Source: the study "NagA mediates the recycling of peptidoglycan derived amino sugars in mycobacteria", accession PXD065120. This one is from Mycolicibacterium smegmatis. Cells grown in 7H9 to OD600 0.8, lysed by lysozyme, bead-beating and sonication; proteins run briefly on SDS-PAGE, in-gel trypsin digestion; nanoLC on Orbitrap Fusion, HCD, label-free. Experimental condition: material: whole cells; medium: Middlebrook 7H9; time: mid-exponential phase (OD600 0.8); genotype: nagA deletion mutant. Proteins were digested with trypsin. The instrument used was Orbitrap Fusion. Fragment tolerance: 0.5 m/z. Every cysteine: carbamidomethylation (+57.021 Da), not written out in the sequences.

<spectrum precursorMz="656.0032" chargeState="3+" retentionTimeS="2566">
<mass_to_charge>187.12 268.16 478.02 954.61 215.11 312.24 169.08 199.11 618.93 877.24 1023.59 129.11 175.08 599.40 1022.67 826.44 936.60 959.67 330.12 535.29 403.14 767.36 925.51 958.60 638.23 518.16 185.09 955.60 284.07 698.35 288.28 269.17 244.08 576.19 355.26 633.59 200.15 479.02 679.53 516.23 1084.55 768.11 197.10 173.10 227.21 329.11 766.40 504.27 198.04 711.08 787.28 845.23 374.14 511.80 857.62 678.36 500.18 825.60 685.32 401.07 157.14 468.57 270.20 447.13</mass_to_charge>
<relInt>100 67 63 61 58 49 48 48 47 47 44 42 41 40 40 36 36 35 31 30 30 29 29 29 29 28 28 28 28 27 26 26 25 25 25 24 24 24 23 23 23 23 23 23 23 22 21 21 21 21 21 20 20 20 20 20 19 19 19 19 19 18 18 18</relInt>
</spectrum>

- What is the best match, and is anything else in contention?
  VDDTDAIVDPVKVPM(+15.99)AHK (high)

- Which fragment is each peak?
  129.11	y(1)-H2O
187.12	a(2)
197.10	b(2)-H2O
215.11	b(2)
284.07	y(2)
330.12	b(3)
355.26	y(3)
403.14	a(4)
511.80	y(9)++
599.40	y(5)
618.93	y(11)++
698.35	y(6)
711.08	y(13)++
826.44	y(7)
925.51	y(8)
1022.67	y(9)